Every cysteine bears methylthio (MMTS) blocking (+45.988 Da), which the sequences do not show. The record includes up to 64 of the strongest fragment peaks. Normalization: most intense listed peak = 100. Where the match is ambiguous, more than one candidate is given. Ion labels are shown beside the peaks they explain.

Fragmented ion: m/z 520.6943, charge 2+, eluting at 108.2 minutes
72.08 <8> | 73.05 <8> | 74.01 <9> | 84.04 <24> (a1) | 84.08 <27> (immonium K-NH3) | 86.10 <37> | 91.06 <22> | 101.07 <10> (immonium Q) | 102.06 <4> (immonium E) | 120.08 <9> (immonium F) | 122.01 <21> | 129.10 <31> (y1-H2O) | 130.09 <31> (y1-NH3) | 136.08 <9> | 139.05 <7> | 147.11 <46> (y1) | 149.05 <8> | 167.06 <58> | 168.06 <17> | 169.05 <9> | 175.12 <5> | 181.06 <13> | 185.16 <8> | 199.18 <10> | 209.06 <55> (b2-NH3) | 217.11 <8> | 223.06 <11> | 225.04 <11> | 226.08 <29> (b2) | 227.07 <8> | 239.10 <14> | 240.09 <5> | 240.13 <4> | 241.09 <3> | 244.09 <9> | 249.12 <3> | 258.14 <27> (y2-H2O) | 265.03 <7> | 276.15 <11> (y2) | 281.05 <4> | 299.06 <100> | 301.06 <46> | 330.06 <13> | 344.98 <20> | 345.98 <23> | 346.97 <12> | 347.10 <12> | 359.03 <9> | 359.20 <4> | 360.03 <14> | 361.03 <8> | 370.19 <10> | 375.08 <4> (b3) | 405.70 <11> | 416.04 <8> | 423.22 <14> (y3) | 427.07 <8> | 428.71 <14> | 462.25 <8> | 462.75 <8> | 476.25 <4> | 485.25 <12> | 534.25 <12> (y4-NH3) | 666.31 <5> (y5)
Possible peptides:
1) [-17.0265]-QNCDQFEK (confidence 0.99)
Theoretical neutral mass: 1039.3739 Da
Share of listed intensity explained: 33%
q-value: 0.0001

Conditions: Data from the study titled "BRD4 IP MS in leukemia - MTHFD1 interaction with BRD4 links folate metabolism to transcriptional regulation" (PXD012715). The sample comes from Homo sapiens. Experimental condition: material: nuclear extract of leukemia cells; treatment: anti-BRD4 pull-down; extract: BRD4 immunopurification, on-bead digest. The protease here was trypsin. Mass spectrometer: Q Exactive. Fragmentation method: HCD.